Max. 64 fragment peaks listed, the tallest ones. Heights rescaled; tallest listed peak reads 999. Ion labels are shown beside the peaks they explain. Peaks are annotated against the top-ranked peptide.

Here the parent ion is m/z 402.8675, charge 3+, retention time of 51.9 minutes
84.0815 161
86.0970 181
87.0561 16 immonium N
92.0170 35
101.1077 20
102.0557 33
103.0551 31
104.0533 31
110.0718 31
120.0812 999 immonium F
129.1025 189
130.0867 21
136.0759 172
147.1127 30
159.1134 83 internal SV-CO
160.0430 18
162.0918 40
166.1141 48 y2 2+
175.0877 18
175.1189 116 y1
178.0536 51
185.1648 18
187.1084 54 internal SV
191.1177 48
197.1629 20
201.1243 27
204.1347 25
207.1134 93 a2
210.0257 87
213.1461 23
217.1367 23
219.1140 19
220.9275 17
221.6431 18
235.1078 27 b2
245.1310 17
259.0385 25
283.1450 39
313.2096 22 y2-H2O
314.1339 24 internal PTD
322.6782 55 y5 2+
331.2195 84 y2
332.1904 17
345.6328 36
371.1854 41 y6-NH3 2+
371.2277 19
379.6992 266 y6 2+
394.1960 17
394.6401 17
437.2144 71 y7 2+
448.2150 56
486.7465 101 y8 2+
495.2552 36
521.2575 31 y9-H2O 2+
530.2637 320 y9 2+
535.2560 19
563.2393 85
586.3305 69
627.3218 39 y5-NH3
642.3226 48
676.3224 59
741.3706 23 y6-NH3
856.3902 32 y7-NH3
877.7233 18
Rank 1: FSVDNPTDRR
Estimated probability: 99%
Chemical formula: C50H79N17O18; Calculated mass: 1205.5789 Da; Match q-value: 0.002; Measured neutral mass: 1205.581 Da; Specificity: one end was not made by the enzyme; Residues whose order the peaks leave open: P6-D8

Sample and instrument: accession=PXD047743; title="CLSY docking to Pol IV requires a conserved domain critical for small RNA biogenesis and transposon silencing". Sampled organism(s): Arabidopsis thaliana. Immunoprecipitation and mass spectrometry of Pol IV complexes from Arabidopsis flowers. NRPD1-3xFLAG variants (wild type, CYC to AAA, YPMF to AAAA) were expressed in nrpd1-3 mutants to test association with CLSY proteins. Non-transgenic wild type controls were used for CLSY IPs. The proteins were cleaved with trypsin. Mass spectrometer: Q Exactive.